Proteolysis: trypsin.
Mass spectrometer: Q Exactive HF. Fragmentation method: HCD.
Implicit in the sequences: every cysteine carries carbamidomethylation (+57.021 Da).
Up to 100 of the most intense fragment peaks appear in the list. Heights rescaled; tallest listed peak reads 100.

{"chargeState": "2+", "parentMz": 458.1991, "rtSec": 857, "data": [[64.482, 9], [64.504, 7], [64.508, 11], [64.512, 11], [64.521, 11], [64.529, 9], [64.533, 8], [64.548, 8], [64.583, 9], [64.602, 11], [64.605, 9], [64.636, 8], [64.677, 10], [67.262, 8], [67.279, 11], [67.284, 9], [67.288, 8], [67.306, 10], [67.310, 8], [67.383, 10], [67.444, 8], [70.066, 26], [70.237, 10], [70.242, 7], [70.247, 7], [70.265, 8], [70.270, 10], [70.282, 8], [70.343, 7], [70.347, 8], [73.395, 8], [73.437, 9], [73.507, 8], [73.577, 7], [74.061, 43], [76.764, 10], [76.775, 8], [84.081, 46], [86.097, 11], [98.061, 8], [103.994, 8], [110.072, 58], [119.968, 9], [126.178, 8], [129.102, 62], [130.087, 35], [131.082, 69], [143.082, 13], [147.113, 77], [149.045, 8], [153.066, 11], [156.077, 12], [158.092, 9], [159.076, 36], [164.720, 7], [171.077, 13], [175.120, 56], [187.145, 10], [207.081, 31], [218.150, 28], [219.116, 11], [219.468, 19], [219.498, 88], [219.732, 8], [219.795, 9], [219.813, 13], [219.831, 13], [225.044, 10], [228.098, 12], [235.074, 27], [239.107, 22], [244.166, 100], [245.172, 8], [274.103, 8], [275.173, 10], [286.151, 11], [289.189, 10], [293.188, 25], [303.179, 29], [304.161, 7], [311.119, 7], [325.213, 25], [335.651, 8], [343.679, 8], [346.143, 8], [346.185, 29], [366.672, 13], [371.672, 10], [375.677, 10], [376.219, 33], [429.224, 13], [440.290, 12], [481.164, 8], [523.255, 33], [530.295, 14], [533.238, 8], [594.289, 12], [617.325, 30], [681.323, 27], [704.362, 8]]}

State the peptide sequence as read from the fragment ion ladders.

The precursor has m/z 458.1991 and charge 2+, which gives a neutral mass of 914.384 Da.

y series | from C-terminus | start H2O + H+ (19.018):
y1 147.113: +128.095 = K
y2 218.150: +71.037 = A
y3 289.189: +71.039 = A
y4 376.219: +87.030 = S
y5 523.255: +147.036 = M(+15.99)
y6 594.289: +71.034 = A
y7 681.323: +87.034 = S
Difference between MH+ and the last y ion: 234.07 = possibly M(+15.99) + S (order not shown)

Sequence with mass gaps: (234.07 Da)SAM[Oxidation]SAAK.

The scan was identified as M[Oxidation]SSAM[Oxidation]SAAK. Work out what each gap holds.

The gap of 234.07 is M[Oxidation]S, calculated 234.067.
Total: 914.384 Da calculated, 914.384 Da from the precursor.

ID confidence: 99%
Peak identities: [(84.081, "imm K-NH3"), (129.102, "y1-H2O"), (130.087, "y1-NH3"), (147.113, "y1"), (171.077, "b2-CH4SO"), (207.081, "a2"), (218.150, "y2"), (235.074, "b2"), (289.189, "y3"), (375.677, "y8-H2O²⁺"), (376.219, "y4"), (523.255, "y5"), (530.295, "y6-CH4SO"), (594.289, "y6"), (617.325, "y7-CH4SO"), (681.323, "y7"), (704.362, "y8-CH4SO")]